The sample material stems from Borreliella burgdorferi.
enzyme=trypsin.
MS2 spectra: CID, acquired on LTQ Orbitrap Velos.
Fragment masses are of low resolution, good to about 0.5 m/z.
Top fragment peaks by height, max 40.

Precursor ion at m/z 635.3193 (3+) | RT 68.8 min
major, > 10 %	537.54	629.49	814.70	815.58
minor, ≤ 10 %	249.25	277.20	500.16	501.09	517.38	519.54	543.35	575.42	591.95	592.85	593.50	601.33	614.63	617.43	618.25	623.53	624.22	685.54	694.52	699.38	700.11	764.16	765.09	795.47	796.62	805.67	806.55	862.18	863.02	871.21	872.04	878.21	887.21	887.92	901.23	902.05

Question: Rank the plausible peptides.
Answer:
1. YLTENVFNKYDQEKL: 0.99

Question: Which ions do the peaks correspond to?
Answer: {"a2": 249.25, "b2": 277.20, "y13-H2O 3+": 537.54, "precursor-H2O 3+": 629.49, "y11 2+": 699.38, "y12 2+": 764.16, "y13 2+": 814.70, "y14 2+": 871.21, "b14 2+": 887.21}

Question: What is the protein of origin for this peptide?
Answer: KTSC domain-containing protein (BbuZS7_0551, A0A0H3C1V9), residues 61 to 75.

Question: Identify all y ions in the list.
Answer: y11, y12, y13 and y14.

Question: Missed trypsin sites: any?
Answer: The number of missed sites is 2: after K9 and K14.

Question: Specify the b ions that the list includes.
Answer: b2 and b14.